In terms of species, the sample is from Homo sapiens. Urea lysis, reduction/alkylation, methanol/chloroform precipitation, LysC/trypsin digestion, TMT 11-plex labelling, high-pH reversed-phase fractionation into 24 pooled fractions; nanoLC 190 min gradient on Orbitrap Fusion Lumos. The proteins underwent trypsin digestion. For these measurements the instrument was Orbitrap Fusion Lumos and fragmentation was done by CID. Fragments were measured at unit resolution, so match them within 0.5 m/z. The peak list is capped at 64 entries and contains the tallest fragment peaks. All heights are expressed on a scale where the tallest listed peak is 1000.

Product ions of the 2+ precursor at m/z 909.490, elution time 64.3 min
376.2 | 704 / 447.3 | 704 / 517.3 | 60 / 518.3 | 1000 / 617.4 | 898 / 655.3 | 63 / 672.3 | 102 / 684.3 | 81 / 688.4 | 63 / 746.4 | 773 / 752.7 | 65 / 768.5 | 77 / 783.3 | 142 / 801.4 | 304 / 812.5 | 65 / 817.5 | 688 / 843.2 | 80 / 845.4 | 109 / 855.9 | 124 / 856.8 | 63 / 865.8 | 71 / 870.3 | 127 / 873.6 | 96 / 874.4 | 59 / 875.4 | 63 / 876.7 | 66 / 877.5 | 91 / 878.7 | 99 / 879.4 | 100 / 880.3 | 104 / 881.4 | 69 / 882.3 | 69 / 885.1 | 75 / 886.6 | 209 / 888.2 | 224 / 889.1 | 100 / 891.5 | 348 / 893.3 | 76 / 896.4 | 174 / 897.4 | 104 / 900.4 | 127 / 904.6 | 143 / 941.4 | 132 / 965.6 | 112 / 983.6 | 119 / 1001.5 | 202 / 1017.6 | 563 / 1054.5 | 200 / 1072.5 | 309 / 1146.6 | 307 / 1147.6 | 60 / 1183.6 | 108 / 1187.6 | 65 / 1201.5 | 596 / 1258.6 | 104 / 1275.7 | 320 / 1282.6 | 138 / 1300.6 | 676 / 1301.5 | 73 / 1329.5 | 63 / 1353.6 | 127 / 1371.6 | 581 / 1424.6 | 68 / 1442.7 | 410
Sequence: LAETQEEISAEVAAK[+229.1629]
Probability: 99%
Chemical formula: C75[13C]4H133N18[15N]O29; Theoretical neutral mass: 1816.9621 Da; Bond coverage: 10 of 14; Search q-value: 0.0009; Precursor neutral mass: 1816.965 Da
Fragment assignments:
y1+ 376.2
y2+ 447.3
y3+ 518.3
y4+ 617.4
b6-NH3+ 655.3
b6+ 672.3
y5+ 746.4
b7-H2O+ 783.3
b7+ 801.4
y6+ 817.5
b8-H2O+ 896.4
p-H2O++ 900.4
y7+ 904.6
b9+ 1001.5
y8+ 1017.6
b10-H2O+ 1054.5
b10+ 1072.5
y9+ 1146.6
y9+ isotope 1147.6
b11-H2O+ 1183.6
b11+ 1201.5
y10-NH3+ 1258.6
y10+ 1275.7
b12-H2O+ 1282.6
b12+ 1300.6
b12+ isotope 1301.5
b13-H2O+ 1353.6
b13+ 1371.6
b14-H2O+ 1424.6
b14+ 1442.7